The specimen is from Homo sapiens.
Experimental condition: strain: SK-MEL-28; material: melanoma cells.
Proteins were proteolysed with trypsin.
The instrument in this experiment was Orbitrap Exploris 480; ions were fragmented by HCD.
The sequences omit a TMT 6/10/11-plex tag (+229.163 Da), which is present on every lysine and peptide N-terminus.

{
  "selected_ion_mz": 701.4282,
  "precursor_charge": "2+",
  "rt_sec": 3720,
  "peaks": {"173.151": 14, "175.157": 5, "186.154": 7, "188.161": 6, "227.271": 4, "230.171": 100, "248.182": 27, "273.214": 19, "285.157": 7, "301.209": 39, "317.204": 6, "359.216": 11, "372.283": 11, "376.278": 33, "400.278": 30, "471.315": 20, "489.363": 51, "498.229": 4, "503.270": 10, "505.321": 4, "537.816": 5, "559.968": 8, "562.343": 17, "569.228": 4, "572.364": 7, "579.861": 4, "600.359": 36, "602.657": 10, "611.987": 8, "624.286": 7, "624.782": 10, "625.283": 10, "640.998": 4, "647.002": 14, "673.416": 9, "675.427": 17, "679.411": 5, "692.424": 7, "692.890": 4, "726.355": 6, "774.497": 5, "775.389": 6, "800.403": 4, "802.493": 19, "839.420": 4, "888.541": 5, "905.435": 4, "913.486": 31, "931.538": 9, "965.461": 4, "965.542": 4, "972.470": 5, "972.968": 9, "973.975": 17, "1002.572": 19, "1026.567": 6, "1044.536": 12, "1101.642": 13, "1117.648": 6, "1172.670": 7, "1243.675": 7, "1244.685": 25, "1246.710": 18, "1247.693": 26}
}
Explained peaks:
y1	376.278
y2	489.363
y5	802.493
y6	931.538
y7	1002.572
y8	1101.642
b1	301.209
b2	400.278
b3	471.315
b4	600.359
b7	913.486
b8	1026.567
a1	273.214
a2	372.283
a4	572.364
precursor-H2O++	692.424
whole tag	230.171
Likeliest peptide: AVAETPDIK
Probability: 99%
Mods: only the fixed ones
Monoisotopic mass: 1400.8281 Da
Backbone bonds with an ion: 6 of 8
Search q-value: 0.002
Precursor neutral mass: 1400.842 Da
Peptide ends: one end was not made by the enzyme
Stretches of unproven order: T5-D7